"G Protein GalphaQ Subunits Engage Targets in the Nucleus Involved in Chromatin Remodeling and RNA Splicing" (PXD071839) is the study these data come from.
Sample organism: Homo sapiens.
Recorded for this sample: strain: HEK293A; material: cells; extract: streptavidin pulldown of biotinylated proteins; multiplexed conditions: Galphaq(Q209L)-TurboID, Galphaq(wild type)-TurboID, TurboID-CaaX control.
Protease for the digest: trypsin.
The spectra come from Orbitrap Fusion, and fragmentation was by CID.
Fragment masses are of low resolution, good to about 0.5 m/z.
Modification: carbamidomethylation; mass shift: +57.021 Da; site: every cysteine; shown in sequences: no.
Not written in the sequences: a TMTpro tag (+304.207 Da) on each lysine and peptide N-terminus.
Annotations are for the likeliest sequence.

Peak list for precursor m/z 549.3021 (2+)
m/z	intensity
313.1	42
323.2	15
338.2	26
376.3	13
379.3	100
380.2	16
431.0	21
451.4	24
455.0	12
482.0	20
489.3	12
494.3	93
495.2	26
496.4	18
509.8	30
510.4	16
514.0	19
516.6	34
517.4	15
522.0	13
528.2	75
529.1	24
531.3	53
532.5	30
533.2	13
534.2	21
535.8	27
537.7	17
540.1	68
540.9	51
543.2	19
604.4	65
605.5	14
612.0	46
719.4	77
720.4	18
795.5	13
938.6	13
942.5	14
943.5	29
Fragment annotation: 379.3 y3, 494.3 y4, 719.4 b4, 540.1 parent-H2O++, 604.4 b3, 495.2 y4 isotope, 720.4 b4 isotope, 380.2 y3 isotope, 605.5 b3 isotope, 376.3 b1
Best candidate: AVEDGFR - 0.75
Neutral mass: 1096.590 Da